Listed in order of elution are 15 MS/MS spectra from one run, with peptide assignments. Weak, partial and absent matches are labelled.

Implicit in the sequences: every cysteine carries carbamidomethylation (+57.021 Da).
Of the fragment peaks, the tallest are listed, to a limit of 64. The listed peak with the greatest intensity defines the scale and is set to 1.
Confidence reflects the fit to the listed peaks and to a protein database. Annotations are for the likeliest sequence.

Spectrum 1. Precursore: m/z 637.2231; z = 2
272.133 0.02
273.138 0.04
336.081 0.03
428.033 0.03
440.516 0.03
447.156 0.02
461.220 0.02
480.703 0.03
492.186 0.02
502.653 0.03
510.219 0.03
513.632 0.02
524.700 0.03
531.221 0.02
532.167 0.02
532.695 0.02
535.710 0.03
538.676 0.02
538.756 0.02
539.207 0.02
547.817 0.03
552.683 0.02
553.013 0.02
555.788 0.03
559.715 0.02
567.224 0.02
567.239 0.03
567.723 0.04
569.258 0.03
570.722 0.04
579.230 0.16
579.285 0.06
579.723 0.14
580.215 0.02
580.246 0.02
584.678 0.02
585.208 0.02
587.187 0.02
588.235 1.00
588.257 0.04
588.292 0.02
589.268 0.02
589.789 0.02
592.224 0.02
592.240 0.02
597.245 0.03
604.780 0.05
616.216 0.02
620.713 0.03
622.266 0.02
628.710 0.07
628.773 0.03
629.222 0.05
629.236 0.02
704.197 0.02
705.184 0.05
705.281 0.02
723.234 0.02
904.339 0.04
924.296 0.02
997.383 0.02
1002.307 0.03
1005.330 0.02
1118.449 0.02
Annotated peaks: none made
Likeliest peptide: unassigned

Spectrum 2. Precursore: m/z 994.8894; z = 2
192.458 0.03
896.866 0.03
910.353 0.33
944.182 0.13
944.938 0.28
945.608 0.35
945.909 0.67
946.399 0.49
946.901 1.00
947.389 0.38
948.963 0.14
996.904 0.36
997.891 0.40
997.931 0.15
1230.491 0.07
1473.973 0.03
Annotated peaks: none made
Likeliest peptide: unassigned

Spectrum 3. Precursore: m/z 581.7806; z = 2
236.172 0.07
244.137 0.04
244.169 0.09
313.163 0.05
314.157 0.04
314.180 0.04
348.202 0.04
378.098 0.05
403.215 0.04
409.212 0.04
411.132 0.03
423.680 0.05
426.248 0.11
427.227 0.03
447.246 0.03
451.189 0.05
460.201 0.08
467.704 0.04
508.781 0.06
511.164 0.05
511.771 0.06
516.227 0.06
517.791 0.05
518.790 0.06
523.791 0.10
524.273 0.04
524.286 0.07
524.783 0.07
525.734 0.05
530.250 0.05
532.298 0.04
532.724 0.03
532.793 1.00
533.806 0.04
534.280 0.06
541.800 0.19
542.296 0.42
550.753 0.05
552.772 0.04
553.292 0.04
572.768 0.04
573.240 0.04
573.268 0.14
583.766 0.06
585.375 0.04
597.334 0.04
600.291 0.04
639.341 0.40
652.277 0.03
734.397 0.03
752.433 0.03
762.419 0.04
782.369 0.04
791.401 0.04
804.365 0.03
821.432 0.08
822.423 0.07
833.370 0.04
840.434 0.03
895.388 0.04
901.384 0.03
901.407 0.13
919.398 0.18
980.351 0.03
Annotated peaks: none made
Likeliest peptide: unknown

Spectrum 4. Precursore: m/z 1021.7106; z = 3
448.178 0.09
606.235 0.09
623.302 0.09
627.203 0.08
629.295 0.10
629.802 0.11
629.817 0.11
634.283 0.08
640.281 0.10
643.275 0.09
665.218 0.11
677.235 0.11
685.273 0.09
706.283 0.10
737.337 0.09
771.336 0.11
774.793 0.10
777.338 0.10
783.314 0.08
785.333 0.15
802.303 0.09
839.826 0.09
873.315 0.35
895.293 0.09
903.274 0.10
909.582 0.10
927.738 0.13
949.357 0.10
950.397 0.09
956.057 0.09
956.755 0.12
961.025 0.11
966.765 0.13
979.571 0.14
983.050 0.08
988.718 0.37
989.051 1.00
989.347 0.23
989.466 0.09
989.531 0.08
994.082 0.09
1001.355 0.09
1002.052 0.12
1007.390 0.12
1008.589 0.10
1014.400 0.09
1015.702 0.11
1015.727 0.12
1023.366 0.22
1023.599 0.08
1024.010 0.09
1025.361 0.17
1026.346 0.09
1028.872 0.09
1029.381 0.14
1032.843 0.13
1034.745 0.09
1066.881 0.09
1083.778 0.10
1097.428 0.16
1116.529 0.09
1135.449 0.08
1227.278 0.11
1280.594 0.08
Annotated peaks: none made
Likeliest peptide: unknown

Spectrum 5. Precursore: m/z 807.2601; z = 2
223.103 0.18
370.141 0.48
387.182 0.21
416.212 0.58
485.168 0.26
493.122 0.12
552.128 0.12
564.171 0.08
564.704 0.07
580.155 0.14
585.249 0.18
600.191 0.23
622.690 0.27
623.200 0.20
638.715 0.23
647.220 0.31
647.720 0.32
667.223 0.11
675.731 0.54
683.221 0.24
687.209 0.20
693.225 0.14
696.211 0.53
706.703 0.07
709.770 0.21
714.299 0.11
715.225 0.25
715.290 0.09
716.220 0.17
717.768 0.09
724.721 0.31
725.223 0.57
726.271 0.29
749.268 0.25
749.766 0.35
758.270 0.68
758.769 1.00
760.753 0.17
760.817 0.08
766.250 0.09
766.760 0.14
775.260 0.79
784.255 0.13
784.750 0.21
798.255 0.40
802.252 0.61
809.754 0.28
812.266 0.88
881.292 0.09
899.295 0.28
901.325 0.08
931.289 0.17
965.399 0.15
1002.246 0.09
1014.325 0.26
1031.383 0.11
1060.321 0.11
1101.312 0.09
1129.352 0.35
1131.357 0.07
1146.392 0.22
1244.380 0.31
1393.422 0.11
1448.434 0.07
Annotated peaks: none made
Likeliest peptide: no peptide assigned

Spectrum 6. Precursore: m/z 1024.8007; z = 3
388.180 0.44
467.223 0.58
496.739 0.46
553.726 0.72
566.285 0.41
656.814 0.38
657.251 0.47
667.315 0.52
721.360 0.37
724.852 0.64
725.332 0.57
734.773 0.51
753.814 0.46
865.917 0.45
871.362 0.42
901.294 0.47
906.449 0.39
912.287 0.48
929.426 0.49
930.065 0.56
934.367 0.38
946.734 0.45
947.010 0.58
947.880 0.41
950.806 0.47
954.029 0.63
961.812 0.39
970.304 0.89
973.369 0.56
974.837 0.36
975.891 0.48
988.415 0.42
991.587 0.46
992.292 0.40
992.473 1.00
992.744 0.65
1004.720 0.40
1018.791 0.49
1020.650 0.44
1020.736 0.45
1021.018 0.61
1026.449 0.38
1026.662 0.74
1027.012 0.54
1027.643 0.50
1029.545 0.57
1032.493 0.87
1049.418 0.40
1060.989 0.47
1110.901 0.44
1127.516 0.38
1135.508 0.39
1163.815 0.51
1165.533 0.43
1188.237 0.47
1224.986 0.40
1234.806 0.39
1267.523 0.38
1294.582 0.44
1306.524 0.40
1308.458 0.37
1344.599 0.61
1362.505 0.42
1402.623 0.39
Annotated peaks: none made
Likeliest peptide: unassigned

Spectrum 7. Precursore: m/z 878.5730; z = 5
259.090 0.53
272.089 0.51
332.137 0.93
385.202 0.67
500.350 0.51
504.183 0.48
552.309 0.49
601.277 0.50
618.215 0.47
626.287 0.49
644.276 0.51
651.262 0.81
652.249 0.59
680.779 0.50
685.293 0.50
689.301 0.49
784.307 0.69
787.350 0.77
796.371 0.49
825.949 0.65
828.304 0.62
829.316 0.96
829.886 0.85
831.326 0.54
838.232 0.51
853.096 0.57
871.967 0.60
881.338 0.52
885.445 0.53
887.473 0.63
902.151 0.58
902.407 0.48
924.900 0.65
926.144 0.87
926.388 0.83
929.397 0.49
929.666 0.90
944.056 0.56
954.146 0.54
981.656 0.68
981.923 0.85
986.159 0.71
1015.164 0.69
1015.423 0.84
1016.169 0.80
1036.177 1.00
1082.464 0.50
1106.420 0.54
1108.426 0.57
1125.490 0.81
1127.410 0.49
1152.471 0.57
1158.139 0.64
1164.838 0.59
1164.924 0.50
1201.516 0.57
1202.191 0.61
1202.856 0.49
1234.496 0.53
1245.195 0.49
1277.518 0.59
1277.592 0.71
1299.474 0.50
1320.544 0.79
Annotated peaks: none made
Likeliest peptide: no reliable match

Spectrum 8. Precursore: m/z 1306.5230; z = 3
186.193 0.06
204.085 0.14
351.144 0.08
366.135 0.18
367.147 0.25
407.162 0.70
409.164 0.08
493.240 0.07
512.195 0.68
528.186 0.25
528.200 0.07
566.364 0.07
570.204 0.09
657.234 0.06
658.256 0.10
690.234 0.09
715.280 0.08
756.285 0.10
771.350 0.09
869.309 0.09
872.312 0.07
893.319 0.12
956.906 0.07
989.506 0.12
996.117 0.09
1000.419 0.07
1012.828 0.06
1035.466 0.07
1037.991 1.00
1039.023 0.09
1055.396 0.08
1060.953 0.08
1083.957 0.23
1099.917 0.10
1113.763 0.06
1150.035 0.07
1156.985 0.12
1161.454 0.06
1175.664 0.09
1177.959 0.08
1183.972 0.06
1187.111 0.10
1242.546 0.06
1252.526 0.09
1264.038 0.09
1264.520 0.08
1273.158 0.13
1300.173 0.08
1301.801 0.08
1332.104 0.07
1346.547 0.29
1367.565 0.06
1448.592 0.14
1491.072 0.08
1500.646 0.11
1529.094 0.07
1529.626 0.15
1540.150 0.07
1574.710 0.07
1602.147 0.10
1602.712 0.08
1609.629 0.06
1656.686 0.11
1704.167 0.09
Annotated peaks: none made
Likeliest peptide: not identified

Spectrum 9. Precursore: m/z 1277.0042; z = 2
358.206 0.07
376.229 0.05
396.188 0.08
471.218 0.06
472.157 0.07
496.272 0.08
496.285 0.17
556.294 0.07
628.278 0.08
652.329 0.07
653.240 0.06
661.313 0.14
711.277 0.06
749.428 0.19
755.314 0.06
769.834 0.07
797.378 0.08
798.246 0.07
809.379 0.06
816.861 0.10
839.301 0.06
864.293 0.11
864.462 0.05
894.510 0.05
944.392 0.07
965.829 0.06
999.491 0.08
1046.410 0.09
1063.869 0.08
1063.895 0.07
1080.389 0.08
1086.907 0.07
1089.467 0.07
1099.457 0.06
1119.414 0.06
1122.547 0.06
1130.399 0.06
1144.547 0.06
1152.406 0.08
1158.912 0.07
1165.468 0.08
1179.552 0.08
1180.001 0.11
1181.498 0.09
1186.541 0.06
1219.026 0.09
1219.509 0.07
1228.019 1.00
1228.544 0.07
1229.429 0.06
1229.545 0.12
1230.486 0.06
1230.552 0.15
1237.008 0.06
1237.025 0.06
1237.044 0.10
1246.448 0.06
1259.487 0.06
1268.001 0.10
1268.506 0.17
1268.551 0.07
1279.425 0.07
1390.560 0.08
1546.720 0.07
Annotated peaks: none made
Likeliest peptide: no reliable match

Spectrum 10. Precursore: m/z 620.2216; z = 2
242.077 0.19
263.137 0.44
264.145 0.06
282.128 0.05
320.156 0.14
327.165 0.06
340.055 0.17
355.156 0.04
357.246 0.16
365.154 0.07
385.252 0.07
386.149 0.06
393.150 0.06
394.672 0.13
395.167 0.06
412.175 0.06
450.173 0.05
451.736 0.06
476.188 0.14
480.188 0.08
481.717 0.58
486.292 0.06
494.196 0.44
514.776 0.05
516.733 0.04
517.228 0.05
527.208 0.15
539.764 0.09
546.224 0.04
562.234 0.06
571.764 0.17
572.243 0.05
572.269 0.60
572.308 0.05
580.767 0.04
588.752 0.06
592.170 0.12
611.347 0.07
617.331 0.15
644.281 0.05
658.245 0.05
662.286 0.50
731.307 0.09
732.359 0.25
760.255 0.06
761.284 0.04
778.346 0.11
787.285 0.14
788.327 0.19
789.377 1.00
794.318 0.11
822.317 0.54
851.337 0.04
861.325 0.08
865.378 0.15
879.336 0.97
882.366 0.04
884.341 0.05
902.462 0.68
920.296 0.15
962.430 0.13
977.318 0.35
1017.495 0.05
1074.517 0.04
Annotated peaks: none made
Likeliest peptide: unidentified

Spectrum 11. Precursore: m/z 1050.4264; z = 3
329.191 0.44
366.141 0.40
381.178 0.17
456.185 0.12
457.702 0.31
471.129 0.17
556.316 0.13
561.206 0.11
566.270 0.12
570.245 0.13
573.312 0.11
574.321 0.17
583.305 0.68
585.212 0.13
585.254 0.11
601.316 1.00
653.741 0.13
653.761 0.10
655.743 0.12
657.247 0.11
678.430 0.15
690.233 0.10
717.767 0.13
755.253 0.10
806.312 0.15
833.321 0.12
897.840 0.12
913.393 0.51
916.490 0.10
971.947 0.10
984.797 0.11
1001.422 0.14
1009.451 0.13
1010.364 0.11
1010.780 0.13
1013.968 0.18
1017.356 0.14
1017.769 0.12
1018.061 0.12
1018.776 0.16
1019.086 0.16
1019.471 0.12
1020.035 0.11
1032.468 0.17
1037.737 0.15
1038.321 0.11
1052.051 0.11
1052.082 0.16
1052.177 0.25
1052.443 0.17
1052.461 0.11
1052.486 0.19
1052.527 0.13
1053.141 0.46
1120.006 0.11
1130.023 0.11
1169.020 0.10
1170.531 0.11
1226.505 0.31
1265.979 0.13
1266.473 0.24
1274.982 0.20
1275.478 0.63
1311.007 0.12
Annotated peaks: none made
Likeliest peptide: no reliable match

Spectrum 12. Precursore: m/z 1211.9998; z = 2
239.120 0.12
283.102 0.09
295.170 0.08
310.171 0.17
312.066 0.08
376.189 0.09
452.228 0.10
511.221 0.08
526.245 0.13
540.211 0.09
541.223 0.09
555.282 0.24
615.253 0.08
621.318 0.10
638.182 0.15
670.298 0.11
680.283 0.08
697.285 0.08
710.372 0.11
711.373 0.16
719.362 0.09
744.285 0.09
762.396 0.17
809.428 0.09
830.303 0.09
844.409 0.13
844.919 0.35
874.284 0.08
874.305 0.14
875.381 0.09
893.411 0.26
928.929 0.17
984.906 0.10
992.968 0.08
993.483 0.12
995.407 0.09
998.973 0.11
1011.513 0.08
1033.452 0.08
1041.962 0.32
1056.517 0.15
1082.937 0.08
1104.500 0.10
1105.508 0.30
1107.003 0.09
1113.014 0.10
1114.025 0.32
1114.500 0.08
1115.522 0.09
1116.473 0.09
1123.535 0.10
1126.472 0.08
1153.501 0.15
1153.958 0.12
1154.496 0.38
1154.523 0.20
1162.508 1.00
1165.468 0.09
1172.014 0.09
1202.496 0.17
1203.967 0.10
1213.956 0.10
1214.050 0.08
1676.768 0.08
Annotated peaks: none made
Likeliest peptide: unassigned

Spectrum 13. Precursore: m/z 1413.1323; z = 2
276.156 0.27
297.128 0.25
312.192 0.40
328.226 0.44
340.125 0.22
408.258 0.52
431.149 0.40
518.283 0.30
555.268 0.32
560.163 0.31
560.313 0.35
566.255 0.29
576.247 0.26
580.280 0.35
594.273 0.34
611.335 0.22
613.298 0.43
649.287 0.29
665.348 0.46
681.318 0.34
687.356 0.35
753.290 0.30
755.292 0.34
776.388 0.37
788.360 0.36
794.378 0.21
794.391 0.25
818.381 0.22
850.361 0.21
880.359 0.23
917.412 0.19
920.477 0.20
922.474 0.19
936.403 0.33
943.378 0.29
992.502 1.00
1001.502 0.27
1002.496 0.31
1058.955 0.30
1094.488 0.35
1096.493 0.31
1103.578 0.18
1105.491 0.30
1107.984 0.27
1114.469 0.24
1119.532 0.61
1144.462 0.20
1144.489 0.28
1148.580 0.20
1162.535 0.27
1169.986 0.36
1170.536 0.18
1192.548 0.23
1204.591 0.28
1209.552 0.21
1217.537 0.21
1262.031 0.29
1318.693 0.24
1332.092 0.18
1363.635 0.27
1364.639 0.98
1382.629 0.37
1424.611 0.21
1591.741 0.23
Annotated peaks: none made
Likeliest peptide: none found

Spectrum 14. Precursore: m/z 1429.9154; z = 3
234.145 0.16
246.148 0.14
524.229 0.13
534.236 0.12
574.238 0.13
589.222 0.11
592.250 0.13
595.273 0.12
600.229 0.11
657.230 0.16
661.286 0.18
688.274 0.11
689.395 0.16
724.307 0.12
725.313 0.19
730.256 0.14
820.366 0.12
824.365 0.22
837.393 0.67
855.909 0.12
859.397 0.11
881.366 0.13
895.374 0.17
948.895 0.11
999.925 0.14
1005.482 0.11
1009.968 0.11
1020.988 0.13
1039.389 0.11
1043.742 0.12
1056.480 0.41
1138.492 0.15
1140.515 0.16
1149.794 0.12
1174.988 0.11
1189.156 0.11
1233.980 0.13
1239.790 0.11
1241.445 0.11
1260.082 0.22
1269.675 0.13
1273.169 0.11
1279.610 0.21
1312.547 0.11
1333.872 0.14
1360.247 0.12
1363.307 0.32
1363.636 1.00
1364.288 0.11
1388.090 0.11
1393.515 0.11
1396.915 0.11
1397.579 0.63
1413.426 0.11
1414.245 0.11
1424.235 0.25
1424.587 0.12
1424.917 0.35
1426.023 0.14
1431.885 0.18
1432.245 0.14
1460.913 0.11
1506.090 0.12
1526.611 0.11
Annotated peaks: none made
Likeliest peptide: unknown

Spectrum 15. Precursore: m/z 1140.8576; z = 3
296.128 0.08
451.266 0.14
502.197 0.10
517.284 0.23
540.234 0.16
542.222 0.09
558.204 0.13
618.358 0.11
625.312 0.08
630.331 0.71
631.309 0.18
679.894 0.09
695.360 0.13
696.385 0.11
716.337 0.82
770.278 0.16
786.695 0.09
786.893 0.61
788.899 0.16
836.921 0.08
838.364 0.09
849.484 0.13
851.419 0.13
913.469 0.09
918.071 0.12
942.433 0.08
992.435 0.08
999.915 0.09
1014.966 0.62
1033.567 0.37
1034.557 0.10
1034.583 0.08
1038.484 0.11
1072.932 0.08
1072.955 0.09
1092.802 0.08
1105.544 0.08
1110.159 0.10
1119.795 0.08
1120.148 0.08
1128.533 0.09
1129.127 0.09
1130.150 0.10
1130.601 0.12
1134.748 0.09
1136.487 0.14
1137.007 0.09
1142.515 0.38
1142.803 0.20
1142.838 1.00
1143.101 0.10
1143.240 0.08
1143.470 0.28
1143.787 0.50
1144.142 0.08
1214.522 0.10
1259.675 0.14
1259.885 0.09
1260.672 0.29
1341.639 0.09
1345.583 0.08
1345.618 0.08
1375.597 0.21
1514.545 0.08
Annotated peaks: none made
Likeliest peptide: unassigned

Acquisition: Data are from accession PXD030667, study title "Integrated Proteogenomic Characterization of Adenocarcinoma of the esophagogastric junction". Taxon: Homo sapiens. Proteolysis was carried out with trypsin. The instrument used was autoflex.